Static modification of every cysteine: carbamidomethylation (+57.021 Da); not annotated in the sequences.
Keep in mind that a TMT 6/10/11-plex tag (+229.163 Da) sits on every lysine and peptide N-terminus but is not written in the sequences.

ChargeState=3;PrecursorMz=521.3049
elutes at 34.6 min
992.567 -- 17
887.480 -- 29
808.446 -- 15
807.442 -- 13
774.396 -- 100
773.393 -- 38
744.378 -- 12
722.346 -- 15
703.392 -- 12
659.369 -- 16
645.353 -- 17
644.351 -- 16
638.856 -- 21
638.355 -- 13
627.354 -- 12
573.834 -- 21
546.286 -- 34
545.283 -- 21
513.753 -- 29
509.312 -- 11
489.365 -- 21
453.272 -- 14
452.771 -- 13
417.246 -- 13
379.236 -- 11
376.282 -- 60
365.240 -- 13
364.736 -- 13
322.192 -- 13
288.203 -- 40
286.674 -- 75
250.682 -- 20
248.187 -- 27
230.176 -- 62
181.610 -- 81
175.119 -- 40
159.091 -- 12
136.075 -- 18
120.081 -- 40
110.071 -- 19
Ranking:
1. RADAIFIEELR (prob. 0.99)
Mods: only the fixed ones
Chemical formula: C67[13C]4H117N18[15N]O20
Calculated mass: 1560.8827 Da
Intensity explained: 25%
Bonds covered: 7 of 10
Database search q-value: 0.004
Source protein: GMP synthase [glutamine-hydrolyzing] (guaA, P64295)
Location: 426-436
Protein's organism: Escherichia coli
Assigned peaks: 175.119 -> y1 | 288.203 -> y2 | 417.246 -> y3 | 546.286 -> y4 | 659.369 -> y5 | 286.674 -> b3 2+ | 322.192 -> b4 2+ | 120.081 -> imm F

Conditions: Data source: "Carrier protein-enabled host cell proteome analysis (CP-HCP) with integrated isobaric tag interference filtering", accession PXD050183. The biological material was derived from Escherichia coli. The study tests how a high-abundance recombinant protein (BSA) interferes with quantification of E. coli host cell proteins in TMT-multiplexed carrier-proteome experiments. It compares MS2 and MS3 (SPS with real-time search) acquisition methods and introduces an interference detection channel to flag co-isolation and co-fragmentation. Conditions of this sample: strain: DH5-alpha; material: cell lysate digest; medium: LB broth. The protein sample was treated with trypsin for digestion. Peptides were fragmented with HCD and the spectra were recorded on Orbitrap Fusion.